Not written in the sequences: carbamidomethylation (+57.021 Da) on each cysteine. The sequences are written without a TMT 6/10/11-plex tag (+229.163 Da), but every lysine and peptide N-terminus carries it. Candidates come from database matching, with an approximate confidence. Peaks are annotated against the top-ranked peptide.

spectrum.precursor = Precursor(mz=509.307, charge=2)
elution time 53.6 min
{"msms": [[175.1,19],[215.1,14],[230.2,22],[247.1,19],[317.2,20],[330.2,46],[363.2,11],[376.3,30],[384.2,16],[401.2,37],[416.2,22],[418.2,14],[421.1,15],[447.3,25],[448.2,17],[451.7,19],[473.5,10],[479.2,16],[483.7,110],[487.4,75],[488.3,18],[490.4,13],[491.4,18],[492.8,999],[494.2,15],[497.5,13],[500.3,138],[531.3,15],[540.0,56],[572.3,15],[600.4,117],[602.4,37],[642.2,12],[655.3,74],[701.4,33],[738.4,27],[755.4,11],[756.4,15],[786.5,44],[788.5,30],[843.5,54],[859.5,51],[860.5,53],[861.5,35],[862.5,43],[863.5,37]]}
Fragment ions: 418.2 [y3]; 602.4 [y5]; 701.4 [y6]; 416.2 [b2]; 487.4 [b3]; 600.4 [b4]; 786.5 [b5]; 843.5 [b6]; 401.2 [y3-NH3]; 500.3 [prec-H2O^2]; 488.3 [b3 13C]
Best hit: SVAIWGR - very high
Explained intensity: 23% | Bond coverage: 6 of 6 | Protein: Peroxisomal leader peptide-processing protease (TYSND1, Q2T9J0) | Location: 390-396 | Neutral mass: 1016.599 Da | Order not shown by the fragments: none

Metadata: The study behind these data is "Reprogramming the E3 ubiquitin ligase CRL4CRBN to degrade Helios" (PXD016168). The sample was obtained from Homo sapiens. The study develops small-molecule molecular glues that reprogram the CRL4-CRBN E3 ligase to degrade the Treg transcription factor Helios. Global proteomics in Jurkat cells treated with DMSO (triplicate) or 1 µM of compound ALV1 or ALV2 for 4 hours assesses degradation selectivity, with all conditions multiplexed in one TMT 11-plex pool analysed as 24 fractions. The sample: run type: fraction series; strain: Jurkat; material: cells; health: T-cell acute lymphoblastic leukemia cell line; time: 4 hours; tmt channels: vehicle (DMSO) x3, ALV1 1 µM, ALV2 1 µM; fraction: 3. The proteins were cleaved with trypsin. Mass spectrometer Orbitrap Fusion Lumos, fragmentation CID. The fragment scans are low resolution (about ±0.5 m/z).